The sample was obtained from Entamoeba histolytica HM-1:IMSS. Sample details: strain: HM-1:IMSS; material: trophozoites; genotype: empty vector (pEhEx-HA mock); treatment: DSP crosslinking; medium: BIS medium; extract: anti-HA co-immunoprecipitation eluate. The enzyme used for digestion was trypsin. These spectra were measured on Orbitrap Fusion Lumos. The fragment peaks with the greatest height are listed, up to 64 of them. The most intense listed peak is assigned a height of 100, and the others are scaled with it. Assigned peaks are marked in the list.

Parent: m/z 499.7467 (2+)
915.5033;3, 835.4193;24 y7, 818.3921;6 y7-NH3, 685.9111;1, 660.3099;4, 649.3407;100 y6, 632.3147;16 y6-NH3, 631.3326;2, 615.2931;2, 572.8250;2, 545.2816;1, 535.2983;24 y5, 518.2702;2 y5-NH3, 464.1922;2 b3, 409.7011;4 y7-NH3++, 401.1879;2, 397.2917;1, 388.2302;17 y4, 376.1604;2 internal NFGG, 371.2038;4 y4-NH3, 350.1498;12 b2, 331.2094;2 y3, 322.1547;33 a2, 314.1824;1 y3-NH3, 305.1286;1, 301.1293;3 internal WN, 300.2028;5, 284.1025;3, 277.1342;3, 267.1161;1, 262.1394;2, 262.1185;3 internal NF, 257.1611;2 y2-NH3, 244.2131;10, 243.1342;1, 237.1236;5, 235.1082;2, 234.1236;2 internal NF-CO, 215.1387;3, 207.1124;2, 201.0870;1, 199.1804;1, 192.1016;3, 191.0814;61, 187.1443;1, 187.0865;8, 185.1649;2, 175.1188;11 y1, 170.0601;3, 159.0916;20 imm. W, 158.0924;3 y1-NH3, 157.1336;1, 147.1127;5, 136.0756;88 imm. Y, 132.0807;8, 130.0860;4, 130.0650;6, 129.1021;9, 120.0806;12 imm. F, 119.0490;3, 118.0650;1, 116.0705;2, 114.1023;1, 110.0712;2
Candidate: YWNFGGVR
Assignment confidence: secure
Modifications: none; Theoretical neutral mass: 997.4770 Da; Backbone bonds with an ion: 6 of 7; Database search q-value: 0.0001; Protein's organism: Entamoeba histolytica; Residues whose order the peaks leave open: G6-V7